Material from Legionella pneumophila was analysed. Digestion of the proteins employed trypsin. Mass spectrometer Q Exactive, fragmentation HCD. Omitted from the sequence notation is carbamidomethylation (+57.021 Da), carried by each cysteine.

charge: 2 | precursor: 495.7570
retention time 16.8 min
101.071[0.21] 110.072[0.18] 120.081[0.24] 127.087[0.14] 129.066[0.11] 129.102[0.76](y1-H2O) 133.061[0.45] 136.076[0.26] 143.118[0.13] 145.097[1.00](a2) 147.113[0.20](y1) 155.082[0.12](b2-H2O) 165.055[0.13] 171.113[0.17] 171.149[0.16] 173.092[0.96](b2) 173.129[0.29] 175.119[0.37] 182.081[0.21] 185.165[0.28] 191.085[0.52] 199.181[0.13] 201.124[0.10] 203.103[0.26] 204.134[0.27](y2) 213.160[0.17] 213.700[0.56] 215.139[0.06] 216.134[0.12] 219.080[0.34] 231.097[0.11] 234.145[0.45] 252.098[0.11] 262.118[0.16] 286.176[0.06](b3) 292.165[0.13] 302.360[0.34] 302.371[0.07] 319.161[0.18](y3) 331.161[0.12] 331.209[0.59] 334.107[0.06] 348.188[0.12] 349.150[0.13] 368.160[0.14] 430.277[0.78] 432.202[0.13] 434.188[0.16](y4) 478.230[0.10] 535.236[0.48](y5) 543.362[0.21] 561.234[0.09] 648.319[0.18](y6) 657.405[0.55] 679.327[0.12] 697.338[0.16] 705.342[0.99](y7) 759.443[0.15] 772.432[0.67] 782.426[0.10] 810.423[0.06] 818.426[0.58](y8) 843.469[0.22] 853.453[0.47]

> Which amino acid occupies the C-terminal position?
The residue is lysine (K).

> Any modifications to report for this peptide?
No, none to report.

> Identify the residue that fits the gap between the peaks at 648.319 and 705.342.
Delta = 57.023; match: glycine (G) (residue mass 57.021).

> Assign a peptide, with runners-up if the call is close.
  TALGITDDGK: fairly high, 90%

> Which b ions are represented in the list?
b2 and b3.

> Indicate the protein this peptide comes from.
Phosphodiester glycosidase family protein (JBJ86_14905, A0A128S8I3), residues 182 to 191 (not unique: other genes encoding it, 2).